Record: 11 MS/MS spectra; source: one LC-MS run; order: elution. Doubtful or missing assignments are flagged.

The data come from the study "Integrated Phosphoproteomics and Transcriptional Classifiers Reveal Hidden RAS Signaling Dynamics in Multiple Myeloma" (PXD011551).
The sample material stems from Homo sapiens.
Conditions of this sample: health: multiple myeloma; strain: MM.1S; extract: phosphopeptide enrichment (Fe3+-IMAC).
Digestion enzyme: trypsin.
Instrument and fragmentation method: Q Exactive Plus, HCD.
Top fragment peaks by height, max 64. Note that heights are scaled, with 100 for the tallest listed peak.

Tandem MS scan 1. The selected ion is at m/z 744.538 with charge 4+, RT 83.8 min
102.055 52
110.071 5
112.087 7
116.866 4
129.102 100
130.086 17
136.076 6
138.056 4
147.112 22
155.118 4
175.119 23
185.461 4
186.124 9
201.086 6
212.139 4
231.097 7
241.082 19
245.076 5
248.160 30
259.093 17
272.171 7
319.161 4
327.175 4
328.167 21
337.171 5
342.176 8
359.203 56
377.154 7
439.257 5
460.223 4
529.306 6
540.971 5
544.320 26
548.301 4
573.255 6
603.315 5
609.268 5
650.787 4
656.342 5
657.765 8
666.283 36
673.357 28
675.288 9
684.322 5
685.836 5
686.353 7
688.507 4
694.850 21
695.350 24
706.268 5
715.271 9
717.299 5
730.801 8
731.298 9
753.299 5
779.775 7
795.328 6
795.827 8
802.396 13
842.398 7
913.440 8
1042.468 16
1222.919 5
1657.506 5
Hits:
1. RGRS(+79.97)TDEYS(+79.97)EADEEEEEEEGKPSR via the M+1 peak	55%
2. RGRS(+79.97)TDEY(+79.97)SEADEEEEEEEGKPSR via the M+1 peak	15%
3. RGRST(+79.97)DEYS(+79.97)EADEEEEEEEGKPSR via the M+1 peak	15%
The peaks do not settle the modification site.
Protein: Remodeling and spacing factor 1 (RSF1, Q96T23)
Protein positions: 1274-1297
Taxon: Homo sapiens
Ion assignments (best match): 175.12 y1, 359.20 y3, 544.32 y5, 673.36 y6, 802.40 y7, 753.30 b6, 377.15 b6^2, 342.18 y3-17, 656.34 y6-17, 913.44 y8-18, 1042.47 y9-18, 650.79 y11-18^2, 439.26 b4-98, 328.17 b6-98^2, 657.77 b11-98^2, 715.27 b12-98^2, 102.06 imm. E, 112.09 imm. R-17, 136.08 imm. Y

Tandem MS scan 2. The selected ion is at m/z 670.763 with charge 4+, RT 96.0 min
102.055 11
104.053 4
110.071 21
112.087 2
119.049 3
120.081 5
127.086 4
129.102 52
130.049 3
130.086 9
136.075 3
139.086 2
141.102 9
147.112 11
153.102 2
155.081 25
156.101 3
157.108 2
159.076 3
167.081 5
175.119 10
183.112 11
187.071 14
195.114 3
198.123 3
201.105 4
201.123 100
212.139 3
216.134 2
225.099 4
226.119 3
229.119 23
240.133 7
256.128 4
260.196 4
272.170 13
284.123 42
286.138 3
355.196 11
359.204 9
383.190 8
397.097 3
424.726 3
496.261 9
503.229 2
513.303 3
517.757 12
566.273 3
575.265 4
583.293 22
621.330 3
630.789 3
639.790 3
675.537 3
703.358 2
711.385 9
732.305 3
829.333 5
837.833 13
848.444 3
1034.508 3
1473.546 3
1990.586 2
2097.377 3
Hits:
1. DLEPGEVPS(+79.97)DS(+79.97)DEDGEHKSHSPR via the M+1 peak	99%
Bonds covered: 11 of 22
Protein: Msx2-interacting protein (SPEN, Q96T58)
Protein positions: 1372-1394
Taxon: Homo sapiens
Ion assignments: 175.12 y1, 272.17 y2, 359.20 y3, 496.26 y4, 583.29 y5, 711.39 y6, 848.44 y7, 424.73 y7^2, 1034.51 y9, 517.76 y9^2, 575.27 y10^2, 639.79 y11^2, 229.12 b2, 157.11 y1-18, 566.27 y5-17, 630.79 y11-18^2, 201.12 a2, 127.09 int. PG-28, 155.08 int. PG, 159.08 int. GE-28, 187.07 int. GE, 198.12 int. KS-18, 216.13 int. KS, 225.10 int. SH, 284.12 int. EPG, 286.14 int. GEV, 383.19 int. PGEV, 102.06 imm. E, 110.07 imm. H, 112.09 imm. R-17

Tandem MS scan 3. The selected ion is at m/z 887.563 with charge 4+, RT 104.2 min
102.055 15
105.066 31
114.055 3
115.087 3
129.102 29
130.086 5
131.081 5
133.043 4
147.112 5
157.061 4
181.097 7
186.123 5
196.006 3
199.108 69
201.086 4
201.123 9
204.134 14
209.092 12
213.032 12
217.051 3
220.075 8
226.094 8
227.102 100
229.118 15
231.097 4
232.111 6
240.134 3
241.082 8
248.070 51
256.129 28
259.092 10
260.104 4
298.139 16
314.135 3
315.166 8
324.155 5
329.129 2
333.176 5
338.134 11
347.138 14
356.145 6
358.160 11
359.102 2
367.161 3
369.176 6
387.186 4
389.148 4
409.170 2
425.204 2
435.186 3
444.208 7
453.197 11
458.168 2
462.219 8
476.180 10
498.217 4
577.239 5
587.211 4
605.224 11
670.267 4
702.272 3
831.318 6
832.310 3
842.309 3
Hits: no confident match

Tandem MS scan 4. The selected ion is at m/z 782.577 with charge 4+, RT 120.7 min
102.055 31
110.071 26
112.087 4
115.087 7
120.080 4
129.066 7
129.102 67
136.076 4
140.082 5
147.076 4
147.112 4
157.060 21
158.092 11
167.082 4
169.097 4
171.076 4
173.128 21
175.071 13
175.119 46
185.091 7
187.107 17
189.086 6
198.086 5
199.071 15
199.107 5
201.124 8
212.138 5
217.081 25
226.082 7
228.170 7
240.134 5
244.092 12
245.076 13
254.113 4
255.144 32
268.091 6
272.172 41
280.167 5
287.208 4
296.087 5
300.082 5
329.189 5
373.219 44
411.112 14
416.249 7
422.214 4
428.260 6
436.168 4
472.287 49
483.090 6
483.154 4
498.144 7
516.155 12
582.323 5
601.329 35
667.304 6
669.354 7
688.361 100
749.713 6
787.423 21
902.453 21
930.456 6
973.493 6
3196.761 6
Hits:
1. KVTSPS(+79.97)SSSSSSSSDSESDDEADVSEVTPR via the M+1 peak	20%
2. KVTSPSSSS(+79.97)SSSSSDSESDDEADVSEVTPR via the M+1 peak	20%
3. KVTSPSSS(+79.97)SSSSSSDSESDDEADVSEVTPR via the M+1 peak	15%
4. KVTSPSS(+79.97)SSSSSSSDSESDDEADVSEVTPR via the M+1 peak	15%
The peaks do not settle the modification site.
Ion assignments (best match): 175.12 y1, 272.17 y2, 373.22 y3, 472.29 y4, 601.33 y5, 688.36 y6, 787.42 y7, 902.45 y8, 973.49 y9, 228.17 b2, 416.25 b4, 158.09 y1-17, 255.14 y2-17, 582.32 b6-98, 669.35 b7-98, 422.21 b9-98^2, 930.46 b10-98, 147.08 int. SS-28, 157.06 int. SS-18, 167.08 int. SP-18, 169.10 int. VS-18, 171.08 int. TS-18, 173.13 int. VT-28, 175.07 int. SS, 185.09 int. SP, 187.11 int. VS, 189.09 int. TS, 199.07 int. SE-18, 199.11 int. TP, 201.12 int. VT, 217.08 int. SE, 245.08 int. DE, 102.06 imm. E, 112.09 imm. R-17

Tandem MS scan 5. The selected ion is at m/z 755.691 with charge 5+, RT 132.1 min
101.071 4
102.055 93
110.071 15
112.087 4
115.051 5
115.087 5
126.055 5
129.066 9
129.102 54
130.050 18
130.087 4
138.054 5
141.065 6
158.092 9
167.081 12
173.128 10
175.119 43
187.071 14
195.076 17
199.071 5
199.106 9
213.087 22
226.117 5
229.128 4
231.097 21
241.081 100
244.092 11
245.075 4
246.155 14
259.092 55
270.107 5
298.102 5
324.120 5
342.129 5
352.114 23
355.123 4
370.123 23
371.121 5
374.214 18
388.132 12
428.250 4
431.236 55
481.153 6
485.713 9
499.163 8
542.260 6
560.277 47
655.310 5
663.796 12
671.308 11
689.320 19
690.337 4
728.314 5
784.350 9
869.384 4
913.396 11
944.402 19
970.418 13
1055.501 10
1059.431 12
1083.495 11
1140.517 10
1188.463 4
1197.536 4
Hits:
1. TPQRGDEEGLGGEEEEEEEEEEEDDS(+79.97)AEEGGAAR via the M+1 peak	99%
Bonds covered: 16 of 33
Protein: Lysine-specific demethylase 2A (KDM2A, Q9Y2K7)
Protein positions: 844-877
Taxon: Homo sapiens
Ion assignments: 175.12 y1, 246.16 y2, 374.21 y4, 431.24 y5, 560.28 y6, 689.32 y7, 199.11 b2, 655.31 b6, 784.35 b7, 913.40 b8, 970.42 b9, 485.71 b9^2, 1083.50 b10, 542.26 b10^2, 1140.52 b11, 1197.54 b12, 663.80 b13^2, 728.31 b14^2, 158.09 y1-17, 229.13 y2-17, 671.31 y7-18, 944.40 y10-98, 1059.43 y11-98, 1188.46 y12-98, 1055.50 a10, 244.09 int. GGE, 370.12 int. EEE-18, 388.13 int. EEE, 101.07 imm. Q, 102.06 imm. E, 112.09 imm. R-17

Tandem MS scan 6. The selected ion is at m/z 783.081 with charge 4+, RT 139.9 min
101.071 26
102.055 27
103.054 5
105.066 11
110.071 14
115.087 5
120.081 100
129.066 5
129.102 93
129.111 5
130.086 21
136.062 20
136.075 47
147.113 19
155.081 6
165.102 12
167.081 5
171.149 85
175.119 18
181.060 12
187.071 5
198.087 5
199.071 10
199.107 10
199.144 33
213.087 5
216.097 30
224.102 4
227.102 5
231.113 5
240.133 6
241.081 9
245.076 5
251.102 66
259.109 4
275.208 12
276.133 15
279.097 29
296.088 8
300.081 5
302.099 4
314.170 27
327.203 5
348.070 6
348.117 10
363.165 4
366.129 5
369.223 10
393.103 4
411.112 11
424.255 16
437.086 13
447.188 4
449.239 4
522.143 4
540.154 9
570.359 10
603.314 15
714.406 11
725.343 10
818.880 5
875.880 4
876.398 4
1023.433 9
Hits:
1. VVDYSQFQES(+79.97)DDADEDYGRDSGPPTKK via the M+1 peak	35%
2. VVDYS(+79.97)QFQESDDADEDYGRDSGPPTKK via the M+1 peak	35%
3. VVDY(+79.97)SQFQESDDADEDYGRDSGPPTKK via the M+1 peak	15%
The peaks do not settle the modification site.
Protein: Nuclear ubiquitous casein and cyclin-dependent kinase substrate 1 (NUCKS1, Q9H1E3)
Protein positions: 10-36
Taxon: Homo sapiens
Ion assignments (best match): 147.11 y1, 275.21 y2, 570.36 y5, 714.41 y7, 603.31 y11^2, 725.34 y13^2, 199.14 b2, 314.17 b3, 129.10 y1-18, 130.09 y1-17, 171.15 a2, 302.10 int. DDA, 327.20 int. PTK, 348.12 int. DYS-18, 363.17 int. SQF, 366.13 int. DYS, 424.26 int. PPTK, 101.07 imm. Q, 102.06 imm. E, 120.08 imm. F, 136.08 imm. Y

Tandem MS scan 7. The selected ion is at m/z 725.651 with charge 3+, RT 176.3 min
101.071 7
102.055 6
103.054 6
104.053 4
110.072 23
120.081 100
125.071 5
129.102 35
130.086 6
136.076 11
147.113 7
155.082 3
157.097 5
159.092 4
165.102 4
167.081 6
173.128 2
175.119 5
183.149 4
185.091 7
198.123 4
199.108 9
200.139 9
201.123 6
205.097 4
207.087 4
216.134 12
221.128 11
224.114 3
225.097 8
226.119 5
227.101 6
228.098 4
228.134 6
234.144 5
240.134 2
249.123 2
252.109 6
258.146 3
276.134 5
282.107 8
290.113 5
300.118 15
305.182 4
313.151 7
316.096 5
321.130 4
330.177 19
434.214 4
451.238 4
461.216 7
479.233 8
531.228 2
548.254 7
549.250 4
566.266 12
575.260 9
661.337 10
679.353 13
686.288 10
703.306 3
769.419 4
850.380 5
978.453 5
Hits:
1. NLNHSLPSDFTFQNMNS(+79.97)K via the M+1 peak	95%
Bonds covered: 6 of 17
Protein: Serine/threonine-protein kinase 38 (STK38, Q15208)
Protein positions: 248-265
Taxon: Homo sapiens
Ion assignments: 147.11 y1, 228.13 b2, 479.23 b4, 566.27 b5, 679.35 b6, 978.45 b9, 129.10 y1-18, 130.09 y1-17, 216.13 y2-98, 330.18 y3-98, 461.22 y4-98, 575.26 y5-98, 703.31 y6-98, 850.38 y7-98, 548.25 b5-18, 549.25 b5-17, 661.34 b6-18, 200.14 a2, 451.24 a4, 157.10 int. PS-28, 167.08 int. PS-18, 173.13 int. SL-28, 185.09 int. PS, 201.12 int. SL, 207.09 int. HS-18, 221.13 int. FT-28, 224.11 int. NH-28, 225.10 int. HS, 249.12 int. FT, 252.11 int. NH, 276.13 int. FQ, 282.11 int. PSD-18, 300.12 int. PSD, 101.07 imm. Q, 104.05 imm. M, 110.07 imm. H, 120.08 imm. F

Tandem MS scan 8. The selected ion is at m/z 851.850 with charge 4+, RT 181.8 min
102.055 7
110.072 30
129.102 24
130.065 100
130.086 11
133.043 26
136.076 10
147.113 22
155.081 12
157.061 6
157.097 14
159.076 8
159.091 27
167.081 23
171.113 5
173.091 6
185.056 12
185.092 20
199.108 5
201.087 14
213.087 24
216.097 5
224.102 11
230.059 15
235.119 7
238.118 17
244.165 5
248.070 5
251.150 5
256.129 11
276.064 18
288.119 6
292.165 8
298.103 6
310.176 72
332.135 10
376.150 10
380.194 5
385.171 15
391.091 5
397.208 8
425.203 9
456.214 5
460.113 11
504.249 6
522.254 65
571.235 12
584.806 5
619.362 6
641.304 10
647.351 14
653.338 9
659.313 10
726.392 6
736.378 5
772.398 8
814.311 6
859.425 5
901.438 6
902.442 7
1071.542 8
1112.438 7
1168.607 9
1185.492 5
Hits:
1. C(+57.02)DDS(+79.97)PRTPSNT(+79.97)PSAEADWSPGLELHPDYK via the M+2 peak	35%
2. C(+57.02)DDS(+79.97)PRTPSNTPSAEADWS(+79.97)PGLELHPDYK via the M+2 peak	25%
3. C(+57.02)DDS(+79.97)PRTPSNTPS(+79.97)AEADWSPGLELHPDYK via the M+2 peak	10%
4. C(+57.02)DDSPRT(+79.97)PSNT(+79.97)PSAEADWSPGLELHPDYK via the M+2 peak	10%
The peaks do not settle the modification site.
Ion assignments (best match): 147.11 y1, 310.18 y2, 425.20 y3, 522.25 y4, 659.31 y5, 772.40 y6, 901.44 y7, 1071.54 y9, 1168.61 y10, 584.81 y10^2, 276.06 b2, 391.09 b3, 129.10 y1-18, 130.09 y1-17, 292.17 y2-18, 504.25 y4-18, 641.30 y5-18, 460.11 b4-98, 814.31 b7-98, 1112.44 b10-98, 133.04 a1, 248.07 a2, 155.08 int. PG, 157.10 int. PS-28, 159.08 int. SA, 167.08 int. PS-18, 171.11 int. GL, 173.09 int. AE-28, 185.09 int. PS, 199.11 int. TP, 201.09 int. AE, 213.09 int. PD, 235.12 int. HP, 238.12 int. PSA-18, 251.15 int. LH, 256.13 int. PSA, 288.12 int. SAE, 376.15 int. PDY, 380.19 int. ELH, 385.17 int. PSAE, 397.21 int. PGLE, 571.24 int. PSAEAD, 647.35 int. PGLELH, 653.34 int. PRTPSN, 102.06 imm. E, 110.07 imm. H, 136.08 imm. Y, 159.09 imm. W, 902.44 y7 isotope

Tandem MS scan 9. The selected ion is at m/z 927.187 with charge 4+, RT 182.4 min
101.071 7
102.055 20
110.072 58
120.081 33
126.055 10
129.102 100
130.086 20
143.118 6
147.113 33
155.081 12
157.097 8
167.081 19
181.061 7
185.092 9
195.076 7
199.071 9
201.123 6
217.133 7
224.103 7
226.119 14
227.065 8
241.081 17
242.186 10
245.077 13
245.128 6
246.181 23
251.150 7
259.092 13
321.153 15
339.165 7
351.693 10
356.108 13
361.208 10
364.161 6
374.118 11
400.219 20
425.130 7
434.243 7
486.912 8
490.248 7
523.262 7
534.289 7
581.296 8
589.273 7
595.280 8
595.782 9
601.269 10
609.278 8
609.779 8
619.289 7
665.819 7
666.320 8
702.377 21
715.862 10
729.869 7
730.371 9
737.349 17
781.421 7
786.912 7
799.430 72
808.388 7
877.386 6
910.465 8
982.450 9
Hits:
1. AGS(+79.97)PS(+79.97)PQPSGELPRKDGADAVFPGPSLEPPAGSSGVK via the M+2 peak	30%
2. AGSPS(+79.97)PQPS(+79.97)GELPRKDGADAVFPGPSLEPPAGSSGVK via the M+2 peak	15%
3. AGS(+79.97)PSPQPS(+79.97)GELPRKDGADAVFPGPSLEPPAGSSGVK via the M+2 peak	5%
4. AGSPS(+79.97)PQPSGELPRKDGADAVFPGPS(+79.97)LEPPAGSSGVK via the M+2 peak	5%
The peaks do not settle the modification site.
Ion assignments (best match): 147.11 y1, 246.18 y2, 534.29 y6, 702.38 y8, 351.69 y8^2, 799.43 y9, 400.22 y9^2, 129.10 y1-18, 130.09 y1-17, 781.42 y9-18, 910.47 y10-18, 101.07 a2, 226.12 int. PAG, 339.17 int. PGPS, 581.30 int. PSGELP, 102.06 imm. E, 120.08 imm. F

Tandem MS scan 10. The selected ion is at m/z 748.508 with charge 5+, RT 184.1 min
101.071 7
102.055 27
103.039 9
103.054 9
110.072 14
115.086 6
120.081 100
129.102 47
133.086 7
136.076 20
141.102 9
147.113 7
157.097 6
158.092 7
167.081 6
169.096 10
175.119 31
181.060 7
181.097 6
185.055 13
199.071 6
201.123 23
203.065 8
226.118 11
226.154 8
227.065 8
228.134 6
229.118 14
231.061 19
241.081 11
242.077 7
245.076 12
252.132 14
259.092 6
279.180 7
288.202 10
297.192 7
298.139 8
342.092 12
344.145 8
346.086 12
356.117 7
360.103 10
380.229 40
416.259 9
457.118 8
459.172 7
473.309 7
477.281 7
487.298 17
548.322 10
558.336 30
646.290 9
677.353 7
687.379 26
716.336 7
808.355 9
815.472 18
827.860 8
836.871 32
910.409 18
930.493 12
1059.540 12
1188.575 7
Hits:
1. KPAT(+79.97)PAEDDEDDDIDLFGS(+79.97)DNEEEDKEAAQLR via the M+1 peak	99%
Bonds covered: 14 of 31
Protein: Elongation factor 1-delta (EEF1D, P29692)
Protein positions: 144-175
Taxon: Homo sapiens
Ion assignments: 175.12 y1, 288.20 y2, 416.26 y3, 487.30 y4, 558.34 y5, 687.38 y6, 815.47 y7, 930.49 y8, 1059.54 y9, 1188.58 y10, 716.34 y12^2, 226.15 b2, 297.19 b3, 646.29 b6, 158.09 y1-17, 808.36 y14-98^2, 836.87 y15-98^2, 910.41 y16-98^2, 279.18 b3-18, 380.23 b4-98, 477.28 b5-98, 548.32 b6-98, 677.35 b7-98, 141.10 int. PA-28, 169.10 int. PA, 201.12 int. DI-28, 203.07 int. DD-28, 227.07 int. ED-18, 229.12 int. DI, 231.06 int. DD, 241.08 int. EE-18, 245.08 int. ED, 259.09 int. EE, 298.14 int. PAE, 342.09 int. EDD-18, 344.15 int. DDI, 346.09 int. DDD, 360.10 int. EDD, 459.17 int. DDDI, 101.07 imm. Q, 102.06 imm. E, 120.08 imm. F

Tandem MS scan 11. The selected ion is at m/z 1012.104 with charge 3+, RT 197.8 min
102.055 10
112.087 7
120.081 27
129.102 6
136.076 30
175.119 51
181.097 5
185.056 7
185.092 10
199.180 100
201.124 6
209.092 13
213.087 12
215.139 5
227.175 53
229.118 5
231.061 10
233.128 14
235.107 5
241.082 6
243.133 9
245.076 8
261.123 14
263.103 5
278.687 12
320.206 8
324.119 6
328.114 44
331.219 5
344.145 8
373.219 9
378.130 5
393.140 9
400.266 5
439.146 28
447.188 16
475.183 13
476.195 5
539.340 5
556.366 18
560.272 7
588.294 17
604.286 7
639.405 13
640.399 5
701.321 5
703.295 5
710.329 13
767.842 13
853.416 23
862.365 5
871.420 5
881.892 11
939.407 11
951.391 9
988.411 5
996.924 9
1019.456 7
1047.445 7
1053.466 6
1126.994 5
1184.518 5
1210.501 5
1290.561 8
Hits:
1. ILEPDDFLDDLDDEDYEEDT(+79.97)PKRR via the M+1 peak	75%
Ion assignments: 175.12 y1, 331.22 y2, 556.37 y4, 278.69 y4^2, 227.18 b2, 539.34 y4-17, 639.41 y5-98, 320.21 y5-98^2, 588.29 y9-98^2, 710.33 y11-98^2, 767.84 y12-98^2, 881.89 y14-98^2, 939.41 y15-98^2, 996.92 y16-98^2, 1053.47 y17-98^2, 1126.99 y18-98^2, 1184.52 y19-98^2, 1290.56 y21-98^2, 199.18 a2, 185.09 int. PD-28, 201.12 int. LD-28, 213.09 int. PD, 215.14 int. LE-28, 229.12 int. LD, 231.06 int. DD, 235.11 int. DF-28, 243.13 int. LE, 245.08 int. DE, 263.10 int. DF, 328.11 int. PDD, 344.15 int. LDD, 378.13 int. DDF, 475.18 int. PDDF, 703.30 int. PDDFLD, 102.06 imm. E, 112.09 imm. R-17, 120.08 imm. F, 136.08 imm. Y